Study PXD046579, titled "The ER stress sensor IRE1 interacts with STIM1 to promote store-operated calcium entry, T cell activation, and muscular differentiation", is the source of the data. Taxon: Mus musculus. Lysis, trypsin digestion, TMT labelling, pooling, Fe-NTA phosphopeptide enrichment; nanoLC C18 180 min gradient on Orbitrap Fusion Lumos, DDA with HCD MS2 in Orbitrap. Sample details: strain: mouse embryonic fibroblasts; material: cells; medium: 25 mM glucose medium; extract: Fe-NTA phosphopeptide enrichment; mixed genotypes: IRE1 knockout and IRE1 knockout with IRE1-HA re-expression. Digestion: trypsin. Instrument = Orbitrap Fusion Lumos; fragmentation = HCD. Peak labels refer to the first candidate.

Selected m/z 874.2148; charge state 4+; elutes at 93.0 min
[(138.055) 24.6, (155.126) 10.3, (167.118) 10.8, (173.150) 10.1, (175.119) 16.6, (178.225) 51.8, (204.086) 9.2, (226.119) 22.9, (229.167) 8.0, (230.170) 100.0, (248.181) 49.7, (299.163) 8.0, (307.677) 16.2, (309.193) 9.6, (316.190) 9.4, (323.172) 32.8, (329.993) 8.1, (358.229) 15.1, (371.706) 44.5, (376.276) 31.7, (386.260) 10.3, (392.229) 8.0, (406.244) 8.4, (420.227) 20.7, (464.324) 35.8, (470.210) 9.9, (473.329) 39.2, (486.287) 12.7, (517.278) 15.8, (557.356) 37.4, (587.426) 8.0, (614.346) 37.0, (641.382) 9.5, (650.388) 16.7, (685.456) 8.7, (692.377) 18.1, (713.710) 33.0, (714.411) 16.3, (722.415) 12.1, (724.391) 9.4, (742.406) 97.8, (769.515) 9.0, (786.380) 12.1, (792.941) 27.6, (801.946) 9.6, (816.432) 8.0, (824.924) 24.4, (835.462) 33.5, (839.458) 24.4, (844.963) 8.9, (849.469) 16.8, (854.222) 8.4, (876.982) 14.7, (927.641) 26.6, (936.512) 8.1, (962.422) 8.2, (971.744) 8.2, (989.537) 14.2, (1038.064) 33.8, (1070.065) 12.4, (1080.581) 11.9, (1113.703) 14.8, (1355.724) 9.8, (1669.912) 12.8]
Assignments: 376.28 (y1 +K[+229.1629]), 473.33 (y2 +P), 927.64 (y4 +PK[+229.1629]), 464.32 (y4^2), 1113.70 (y6 +GE), 557.36 (y6^2), 650.39 (y8^2 +AD), 722.42 (y10^2 +GS), 1669.91 (y12 +PE), 835.46 (y12^2), 1070.07 (y16^2), 713.71 (y16^3), 358.23 (b1 +[+229.1629]-Q), 486.29 (b2 +Q), 614.35 (b3 +Q), 742.41 (b4 +Q), 839.46 (b5 +P), 936.51 (b6 +P), 1355.72 (b10), 641.38 (y8-H2O^2), 1038.06 (y16-CH4SO^2), 724.39 (b4-H2O), 714.41 (a4), 226.12 (int(QP)), 323.17 (int(QPP)), 420.23 (int(QPPP)), 470.21 (int(PPQM[+15.9949])), 517.28 (int(PPPPQ)), 230.17 (tag ion)
Putative IDs:
1. [+229.1629]-QQQQPPPPPQPPQM[+15.9949]PEGSADGEPK[+229.1629]PK[+229.1629] (high)
Chemical formula: C145[13C]12H248N37[15N]3O47S; Theoretical neutral mass: 3492.8280 Da; Share of listed intensity explained: 60%; Backbone bonds with an ion: 14 of 25; Protein: Transcription factor 20 (Tcf20, Q9EPQ8); Protein positions: 1581-1606; Organism: Mus musculus; Residues whose order the peaks leave open: P7-Q10, P11-M14, P15-E16, G17-S18, A19-D20, G21-E22, P23-K24